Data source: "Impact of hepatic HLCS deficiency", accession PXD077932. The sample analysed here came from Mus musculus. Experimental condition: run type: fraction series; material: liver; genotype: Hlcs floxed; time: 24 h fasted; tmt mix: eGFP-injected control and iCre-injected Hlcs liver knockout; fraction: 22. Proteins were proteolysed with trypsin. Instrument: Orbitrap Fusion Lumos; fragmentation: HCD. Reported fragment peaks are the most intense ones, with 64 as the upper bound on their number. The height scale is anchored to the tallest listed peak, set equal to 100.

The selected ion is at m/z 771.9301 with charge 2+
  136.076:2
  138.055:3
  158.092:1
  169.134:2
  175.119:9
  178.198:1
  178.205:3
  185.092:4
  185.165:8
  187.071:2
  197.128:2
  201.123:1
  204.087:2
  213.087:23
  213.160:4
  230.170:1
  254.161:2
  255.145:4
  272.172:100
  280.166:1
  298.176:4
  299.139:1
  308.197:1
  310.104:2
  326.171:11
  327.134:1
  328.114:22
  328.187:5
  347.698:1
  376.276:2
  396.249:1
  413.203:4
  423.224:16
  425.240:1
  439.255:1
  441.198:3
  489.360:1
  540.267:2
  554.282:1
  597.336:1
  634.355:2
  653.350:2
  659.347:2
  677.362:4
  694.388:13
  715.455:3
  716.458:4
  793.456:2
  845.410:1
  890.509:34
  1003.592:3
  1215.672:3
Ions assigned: 175.119: y1 +R; 272.172: y2 +P; 597.336: y5 +PID; 694.388: y6 +P; 793.456: y7 +V; 890.509: y8 +P; 1003.592: y9 +I; 1215.672: y11 +PD; 213.160: b2 +LV; 328.187: b3 +D; 425.240: b4 +P; 540.267: b5 +D; 653.350: b6 +I; 158.092: y1-NH3; 254.161: y2-H2O; 255.145: y2-NH3; 677.362: y6-NH3; 185.165: a2; 169.134: PV-CO internal; 185.092: DP-CO internal; 197.128: PV internal; 213.087: DP internal; 308.197: PPI internal; 326.171: PDI internal; 328.114: DPD internal; 423.224: PDIP internal; 441.198: DPDI internal
Shortlist: {"LVDPDIPVPPIDPR": 0.99}
Modified residues: none
Molecular formula: C71H115N17O21
Calculated monoisotopic mass: 1541.8453 Da
Protein match: 7-alpha-hydroxycholest-4-en-3-one 12-alpha-hydroxylase (Cyp8b1, O88962)
Species: Mus musculus
Order not shown by the fragments: L1-V2, P10-D12